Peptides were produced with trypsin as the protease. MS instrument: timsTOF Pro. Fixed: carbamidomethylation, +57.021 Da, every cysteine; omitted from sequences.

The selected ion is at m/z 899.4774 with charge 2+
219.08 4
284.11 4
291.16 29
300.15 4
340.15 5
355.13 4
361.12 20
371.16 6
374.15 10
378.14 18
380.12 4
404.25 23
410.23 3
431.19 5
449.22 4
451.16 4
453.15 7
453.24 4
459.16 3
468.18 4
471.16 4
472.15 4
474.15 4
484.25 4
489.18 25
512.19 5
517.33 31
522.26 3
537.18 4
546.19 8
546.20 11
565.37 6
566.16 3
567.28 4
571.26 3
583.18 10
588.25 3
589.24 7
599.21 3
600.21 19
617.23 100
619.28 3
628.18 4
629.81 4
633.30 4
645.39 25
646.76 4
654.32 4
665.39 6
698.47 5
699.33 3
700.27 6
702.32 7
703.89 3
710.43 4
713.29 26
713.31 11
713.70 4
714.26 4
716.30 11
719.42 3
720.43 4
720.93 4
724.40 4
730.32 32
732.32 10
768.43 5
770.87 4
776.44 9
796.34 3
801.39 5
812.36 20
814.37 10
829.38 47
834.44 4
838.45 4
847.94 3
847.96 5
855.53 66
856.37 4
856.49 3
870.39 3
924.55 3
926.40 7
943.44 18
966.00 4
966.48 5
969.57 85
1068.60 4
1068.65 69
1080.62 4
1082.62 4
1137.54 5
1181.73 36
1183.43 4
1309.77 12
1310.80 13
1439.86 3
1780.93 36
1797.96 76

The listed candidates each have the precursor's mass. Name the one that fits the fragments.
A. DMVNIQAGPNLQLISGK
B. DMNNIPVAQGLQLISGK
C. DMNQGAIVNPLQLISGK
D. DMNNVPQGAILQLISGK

Best fit: C

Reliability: near certain, 99%
Identified fragments:
617.23: b6+
969.57: y9+
1797.96: parent+
1068.65: y10+
855.53: y8+
829.38: b8+
1181.73: y11+
730.32: b7+
517.33: y5+
291.16: y3+
713.29: b7-NH3+
645.39: y6+
489.18: b4+
404.25: y4+
812.36: b8-NH3+
361.12: b3+
600.21: b6-NH3+
943.44: b9+
1309.77: y13+
546.20: b5+
374.15: internal-MNQ
776.44: y15++
589.24: a6+
926.40: b9-NH3+
702.32: a7+
371.16: internal-NQGA
565.37: internal-PLQLI
801.39: a8+
472.15: b4-NH3+
710.43: y14-H2O++
453.24: internal-NPLQ
471.16: b4-H2O+
219.08: a2+
719.42: y14++